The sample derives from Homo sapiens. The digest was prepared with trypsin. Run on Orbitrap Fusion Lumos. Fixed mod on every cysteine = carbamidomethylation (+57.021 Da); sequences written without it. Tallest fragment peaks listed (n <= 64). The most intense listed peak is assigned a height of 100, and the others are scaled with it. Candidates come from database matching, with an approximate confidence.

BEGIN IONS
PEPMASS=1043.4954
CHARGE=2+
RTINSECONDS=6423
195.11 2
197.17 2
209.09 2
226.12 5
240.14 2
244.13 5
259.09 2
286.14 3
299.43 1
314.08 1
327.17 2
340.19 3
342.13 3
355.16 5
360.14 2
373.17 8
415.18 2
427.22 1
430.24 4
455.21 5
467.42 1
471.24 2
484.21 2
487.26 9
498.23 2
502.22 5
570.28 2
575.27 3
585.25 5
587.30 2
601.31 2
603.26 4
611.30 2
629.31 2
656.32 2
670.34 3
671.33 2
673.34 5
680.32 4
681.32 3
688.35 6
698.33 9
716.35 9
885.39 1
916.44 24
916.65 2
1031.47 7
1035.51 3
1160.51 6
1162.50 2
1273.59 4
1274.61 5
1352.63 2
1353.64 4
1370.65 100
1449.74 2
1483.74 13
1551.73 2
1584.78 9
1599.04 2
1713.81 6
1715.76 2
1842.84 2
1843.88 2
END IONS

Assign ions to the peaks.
{"430.24": "y4", "487.26": "y5", "673.34": "y6", "916.44": "y8", "1031.47": "y9", "1160.51": "y10", "1273.59": "y11", "1370.65": "y12", "1483.74": "y13", "1584.78": "y14", "1713.81": "y15", "1842.84": "y16", "244.13": "b2", "373.17": "b3", "502.22": "b4", "603.26": "b5", "716.35": "b6", "656.32": "y6-17", "1352.63": "y12-18", "1353.64": "y12-17", "226.12": "b2-18", "355.16": "b3-18", "484.21": "b4-18", "585.25": "b5-18", "698.33": "b6-18", "575.27": "a5", "688.35": "a6", "259.09": "int(EE)", "340.19": "int(PLE)", "342.13": "int(EET-18)", "360.14": "int(EET)", "415.18": "int(LEDG)", "455.21": "int(PLED)"}

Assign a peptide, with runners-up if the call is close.
DKEETLPLEDGWWGPGTR
Conf.: 0.99
Runners-up: n/a

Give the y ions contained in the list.
y4, y5, y6, y8, y9, y10, y11, y12, y13, y14, y15 and y16.

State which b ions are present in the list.
b2, b3, b4, b5 and b6.

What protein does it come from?
Epoxide hydrolase 1 (EPHX1, P07099), residues 22 to 39.